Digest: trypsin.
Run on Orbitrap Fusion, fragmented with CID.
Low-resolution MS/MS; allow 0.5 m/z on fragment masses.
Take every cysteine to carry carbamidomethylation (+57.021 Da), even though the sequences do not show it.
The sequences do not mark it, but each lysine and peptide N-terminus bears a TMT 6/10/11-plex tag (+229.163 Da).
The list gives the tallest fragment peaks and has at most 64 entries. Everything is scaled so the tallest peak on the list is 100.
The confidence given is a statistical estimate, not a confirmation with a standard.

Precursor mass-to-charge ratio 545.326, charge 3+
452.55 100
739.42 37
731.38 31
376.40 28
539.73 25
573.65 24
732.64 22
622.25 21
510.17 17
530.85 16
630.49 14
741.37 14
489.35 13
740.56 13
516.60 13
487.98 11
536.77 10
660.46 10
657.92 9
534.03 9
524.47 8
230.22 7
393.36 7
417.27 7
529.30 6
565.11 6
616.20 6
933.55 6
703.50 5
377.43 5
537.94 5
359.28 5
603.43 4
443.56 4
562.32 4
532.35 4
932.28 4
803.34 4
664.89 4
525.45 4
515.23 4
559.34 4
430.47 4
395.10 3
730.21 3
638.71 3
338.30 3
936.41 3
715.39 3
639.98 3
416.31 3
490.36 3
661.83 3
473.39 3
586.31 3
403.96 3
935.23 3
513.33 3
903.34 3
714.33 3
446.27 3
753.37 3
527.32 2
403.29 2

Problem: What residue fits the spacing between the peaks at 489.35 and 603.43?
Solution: The two peaks differ by 114.08; this matches asparagine (N), residue mass 114.04.

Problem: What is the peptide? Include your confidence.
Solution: RSTTLDAGNIK (very high)

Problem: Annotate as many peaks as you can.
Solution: 452.55 [b6++]; 731.38 [y5+]; 376.40 [y1+]; 539.73 [parent-H2O+++]; 573.65 [b9++]; 530.85 [y8++]; 489.35 [y2+]; 516.60 [b8++]; 487.98 [b7++]; 660.46 [y4+]; 377.43 [y1+ M+1]; 603.43 [y3+]; 490.36 [y2+ M+1]; 473.39 [b2+]

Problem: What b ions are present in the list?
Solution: b2, b6, b7, b8 and b9.

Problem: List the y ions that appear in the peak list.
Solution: y1, y2, y3, y4, y5 and y8.

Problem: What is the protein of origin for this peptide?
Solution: Pre-mRNA-processing factor 40 homolog A (PRPF40A, O75400), residues 708 to 718.

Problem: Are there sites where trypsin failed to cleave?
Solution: Count: 1. Location: after R1.